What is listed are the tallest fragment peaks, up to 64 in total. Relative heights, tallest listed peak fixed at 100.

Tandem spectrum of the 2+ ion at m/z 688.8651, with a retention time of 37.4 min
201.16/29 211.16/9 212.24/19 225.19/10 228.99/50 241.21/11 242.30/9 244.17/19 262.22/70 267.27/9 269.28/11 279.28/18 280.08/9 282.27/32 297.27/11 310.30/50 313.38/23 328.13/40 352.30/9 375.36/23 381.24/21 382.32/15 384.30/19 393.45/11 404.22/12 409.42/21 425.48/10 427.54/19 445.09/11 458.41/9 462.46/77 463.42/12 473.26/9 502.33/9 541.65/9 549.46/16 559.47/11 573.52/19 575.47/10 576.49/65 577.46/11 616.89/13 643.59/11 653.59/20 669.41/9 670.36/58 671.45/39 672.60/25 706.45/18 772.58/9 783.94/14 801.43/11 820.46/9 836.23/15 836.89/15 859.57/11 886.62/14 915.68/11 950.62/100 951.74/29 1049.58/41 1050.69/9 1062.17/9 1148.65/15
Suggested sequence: EVVVNM[+15.9949]LNSLSR
Match confidence: firm
Lower-ranked matches: none
PTMs: oxidation on M6; Chemical formula: C57H101N17O20S; Precursor mass error: +2.0 ppm; Bond coverage: 7 of 11; Protein's organism: Mus musculus; Observed mass: 1375.716 Da; Stretches of unproven order: E1-V2, N5-L7, S11-R12
Fragment ions:
201.16/29(a2) 211.16/9(b2-H2O) 212.24/19(?) 225.19/10(?) 228.99/50(b2) 241.21/11(?) 242.30/9(?) 244.17/19(y2-H2O) 262.22/70(y2) 267.27/9(?) 269.28/11(?) 279.28/18(?) 280.08/9(?) 282.27/32(?) 297.27/11(?) 310.30/50(b3-H2O) 313.38/23(?) 328.13/40(b3) 352.30/9(?) 375.36/23(y3) 381.24/21(?) 382.32/15(?) 384.30/19(?) 393.45/11(?) 404.22/12(?) 409.42/21(b4-H2O) 425.48/10(?) 427.54/19(b4) 445.09/11(?) 458.41/9(?) 462.46/77(y4) 463.42/12(y4 isotope) 473.26/9(?) 502.33/9(?) 541.65/9(?) 549.46/16(?) 559.47/11(y5-NH3) 573.52/19(?) 575.47/10(?) 576.49/65(y5) 577.46/11(y5 isotope) 616.89/13(?) 643.59/11(?) 653.59/20(?) 669.41/9(?) 670.36/58(b6-H2O) 671.45/39(?) 672.60/25(?) 706.45/18(?) 772.58/9(?) 783.94/14(?) 801.43/11(b7) 820.46/9(?) 836.23/15(?) 836.89/15(?) 859.57/11(?) 886.62/14(?) 915.68/11(b8) 950.62/100(y8) 951.74/29(y8 isotope) 1049.58/41(y9) 1050.69/9(y9 isotope) 1062.17/9(?) 1148.65/15(y10)

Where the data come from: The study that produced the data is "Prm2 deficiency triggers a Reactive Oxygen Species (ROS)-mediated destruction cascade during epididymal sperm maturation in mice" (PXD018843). organism=Mus musculus. The proteins had been digested by trypsin. Note that the data were acquired on LTQ Orbitrap Elite with CID fragmentation. Low-resolution MS/MS; allow 0.5 m/z on fragment masses.